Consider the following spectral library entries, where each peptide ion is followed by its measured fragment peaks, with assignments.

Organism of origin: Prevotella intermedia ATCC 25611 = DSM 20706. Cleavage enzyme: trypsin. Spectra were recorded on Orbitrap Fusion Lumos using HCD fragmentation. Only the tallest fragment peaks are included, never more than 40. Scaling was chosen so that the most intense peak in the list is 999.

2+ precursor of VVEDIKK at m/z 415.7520
73.084 68
84.080 282 immonium K-NH3
86.096 289 immonium L/I
102.322 66
105.404 57
110.071 178
116.537 56
120.584 58
129.102 886 y(1)-H2O
130.085 77 y(1)-NH3
132.076 125
147.112 148 y(1)
171.148 999 a(2)
175.118 249
178.243 156
199.143 247 b(2)
207.519 56
229.118 68 int VE
242.185 151 int IK
245.076 120 int ED
257.197 61 y(2)-H2O
275.207 372 y(2)
276.164 73
307.678 60 y(5)-H2O 2+
344.145 139 int VED
358.159 114 int EDI
363.686 120
388.291 263 y(3)
398.393 59
406.727 74
407.200 70
451.265 202
503.317 82 y(4)
504.258 56
519.288 72
588.324 221
614.349 209 y(5)-H2O
632.360 744 y(5)
702.322 67
731.428 426 y(6)
Confidence: almost certain

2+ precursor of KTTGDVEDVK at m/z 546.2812
84.081 599 immonium K-NH3
101.108 87 a(1)
129.097 47
129.103 999 y(1)-H2O
130.087 183 y(1)-NH3
147.113 419 y(1)
175.109 68 int TT-CO
178.238 56
178.247 50
185.129 58
203.103 38 int TT
212.141 104 b(2)-H2O
228.172 65 y(2)-H2O
230.151 69 b(2)
246.183 685 y(2)
361.211 92 y(3)
373.173 40 int TGDV
490.251 48 y(4)
503.250 76 b(5)
528.775 79
537.282 107 precursor-H2O 2+
537.778 118
538.277 156
589.322 100 y(5)
603.314 46
617.246 87
646.321 102
718.292 54
731.359 50 b(7)
761.372 135 y(7)
828.373 57 b(8)-H2O
829.377 75
844.414 53 y(8)-H2O
846.389 402 b(8)
862.420 380 y(8)
863.321 46
928.444 57
945.461 127 b(9)
963.468 447 y(9)
974.448 44
Confidence: almost certain

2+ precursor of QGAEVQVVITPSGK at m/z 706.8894
110.071 135
119.081 127
129.102 175 y(1)-H2O
130.065 136
136.075 517
147.112 162 y(1)
175.119 129
186.087 148 b(2)
197.128 176
201.087 136 int AE
237.134 130
240.097 130 b(3)-NH3
242.150 210
257.124 147 b(3)
265.118 242
293.113 165
369.140 333 b(4)-NH3
370.208 129 y(4)-H2O
388.219 999 y(4)
395.203 142
440.214 134
468.208 163 b(5)-NH3
489.266 526 y(5)
551.237 296
602.351 221 y(6)
626.710 145
632.707 188
641.213 199
697.886 431 precursor-H2O 2+
701.419 502 y(7)
800.486 445 y(8)
831.422 134
911.523 165 y(9)-NH3
928.543 466 y(9)
1027.613 187 y(10)
1037.461 151
1101.464 241
1156.662 147 y(11)
1170.508 253
1174.561 198
Confidence: almost certain